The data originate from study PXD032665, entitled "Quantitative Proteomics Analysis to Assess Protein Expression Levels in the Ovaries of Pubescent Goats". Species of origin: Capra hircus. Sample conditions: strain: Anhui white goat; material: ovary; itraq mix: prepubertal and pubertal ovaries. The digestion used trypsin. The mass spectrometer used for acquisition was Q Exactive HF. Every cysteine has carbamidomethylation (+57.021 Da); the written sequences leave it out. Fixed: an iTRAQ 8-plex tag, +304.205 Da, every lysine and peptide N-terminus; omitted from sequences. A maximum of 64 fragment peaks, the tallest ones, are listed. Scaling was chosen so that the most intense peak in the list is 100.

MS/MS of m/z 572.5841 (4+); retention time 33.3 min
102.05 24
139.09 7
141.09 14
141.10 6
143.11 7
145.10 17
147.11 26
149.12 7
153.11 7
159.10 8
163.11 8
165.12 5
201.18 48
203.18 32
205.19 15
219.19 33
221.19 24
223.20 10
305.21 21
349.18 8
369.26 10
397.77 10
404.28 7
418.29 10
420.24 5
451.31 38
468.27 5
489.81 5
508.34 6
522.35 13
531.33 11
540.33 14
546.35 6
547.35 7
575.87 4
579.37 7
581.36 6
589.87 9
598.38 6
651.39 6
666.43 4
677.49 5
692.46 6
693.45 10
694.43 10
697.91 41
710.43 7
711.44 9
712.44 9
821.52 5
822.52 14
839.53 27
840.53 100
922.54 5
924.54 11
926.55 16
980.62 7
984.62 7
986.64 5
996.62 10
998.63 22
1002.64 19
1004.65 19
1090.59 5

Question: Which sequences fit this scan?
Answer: KGPSTVTDLEEAK, probability 99%

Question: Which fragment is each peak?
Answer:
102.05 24 E immonium
139.09 7 ?
141.09 14 ?
141.10 6 ?
143.11 7 ?
145.10 17 ?
147.11 26 ?
149.12 7 ?
153.11 7 ?
159.10 8 ?
163.11 8 ?
165.12 5 ?
201.18 48 ?
203.18 32 ?
205.19 15 ?
219.19 33 ?
221.19 24 ?
223.20 10 ?
305.21 21 whole tag
349.18 8 ?
369.26 10 b1^2
397.77 10 b2^2
404.28 7 ?
418.29 10 ?
420.24 5 ?
451.31 38 y1
468.27 5 ?
489.81 5 b4^2
508.34 6 ?
522.35 13 y2
531.33 11 b5-H2O^2
540.33 14 b5^2
546.35 6 ?
547.35 7 ?
575.87 4 ?
579.37 7 ?
581.36 6 b6-NH3^2
589.87 9 b6^2
598.38 6 ?
651.39 6 y3
666.43 4 ?
677.49 5 ?
692.46 6 ?
693.45 10 ?
694.43 10 ?
697.91 41 b8^2
710.43 7 ?
711.44 9 ?
712.44 9 ?
821.52 5 ?
822.52 14 ?
839.53 27 ?
840.53 100 ?
922.54 5 ?
924.54 11 ?
926.55 16 ?
980.62 7 ?
984.62 7 ?
986.64 5 ?
996.62 10 ?
998.63 22 ?
1002.64 19 ?
1004.65 19 ?
1090.59 5 ?

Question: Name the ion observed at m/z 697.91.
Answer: m/z 697.91 corresponds to b8^2, i.e. the first 8 residues (KGPSTVTD), charge 2+.

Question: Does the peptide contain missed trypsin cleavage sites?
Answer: It contains 1, located after K1.

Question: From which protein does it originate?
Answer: Clathrin adaptor alpha/beta/gamma-adaptin appendage Ig-like subdomain domain-containing protein (A0A8C2S8R7), residues 759 to 771; number of other genes with the same peptide: 6.

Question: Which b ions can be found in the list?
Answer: b1, b2, b4, b5, b6 and b8.